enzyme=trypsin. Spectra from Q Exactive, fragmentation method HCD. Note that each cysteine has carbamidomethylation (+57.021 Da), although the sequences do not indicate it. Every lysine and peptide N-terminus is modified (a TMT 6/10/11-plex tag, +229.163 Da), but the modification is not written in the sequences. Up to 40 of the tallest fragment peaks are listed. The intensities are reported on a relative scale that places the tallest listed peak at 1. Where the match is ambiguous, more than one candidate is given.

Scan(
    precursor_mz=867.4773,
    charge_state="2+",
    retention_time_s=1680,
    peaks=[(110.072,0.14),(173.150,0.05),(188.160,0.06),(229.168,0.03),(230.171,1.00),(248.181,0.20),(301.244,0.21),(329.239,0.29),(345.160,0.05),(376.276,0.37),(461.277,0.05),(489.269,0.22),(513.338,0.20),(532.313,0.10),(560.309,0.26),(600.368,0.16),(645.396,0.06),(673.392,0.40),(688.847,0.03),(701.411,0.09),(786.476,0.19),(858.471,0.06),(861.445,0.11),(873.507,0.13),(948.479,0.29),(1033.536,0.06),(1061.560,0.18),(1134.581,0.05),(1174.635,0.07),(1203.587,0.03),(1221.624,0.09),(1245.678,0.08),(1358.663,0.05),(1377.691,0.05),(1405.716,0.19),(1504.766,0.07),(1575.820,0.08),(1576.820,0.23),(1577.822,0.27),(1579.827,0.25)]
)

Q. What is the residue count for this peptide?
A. It has 11 residues.

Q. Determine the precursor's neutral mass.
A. With 1.00728 as the proton mass, (m/z − 1.00728) × 2 = 1732.940 Da.

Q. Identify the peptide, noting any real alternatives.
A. {"VCALLSCTSHK": "99%"}

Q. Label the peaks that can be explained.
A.
- 376.276: y1
- 513.338: y2
- 600.368: y3
- 701.411: y4
- 861.445: y5
- 948.479: y6
- 1061.560: y7
- 1174.635: y8
- 1245.678: y9
- 1405.716: y10
- 329.239: b1
- 489.269: b2
- 560.309: b3
- 673.392: b4
- 786.476: b5
- 873.507: b6
- 1033.536: b7
- 1134.581: b8
- 1221.624: b9
- 1358.663: b10
- 301.244: a1
- 461.277: a2
- 532.313: a3
- 645.396: a4
- 858.471: prec-H2O++
- 345.160: internal CAL
- 110.072: imm. H
- 230.171: whole tag

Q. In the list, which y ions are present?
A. y1, y2, y3, y4, y5, y6, y7, y8, y9 and y10.

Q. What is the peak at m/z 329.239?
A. Ion: b1. m/z: 329.239. Corresponds to the first residue (V), charge 1+.

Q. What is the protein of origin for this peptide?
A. Aldo-keto reductase family 1 member B1 (AKR1B1, P15121), residues 298 to 308.

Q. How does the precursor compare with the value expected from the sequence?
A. The calculated m/z is 867.4758, so the error is +1.8 ppm.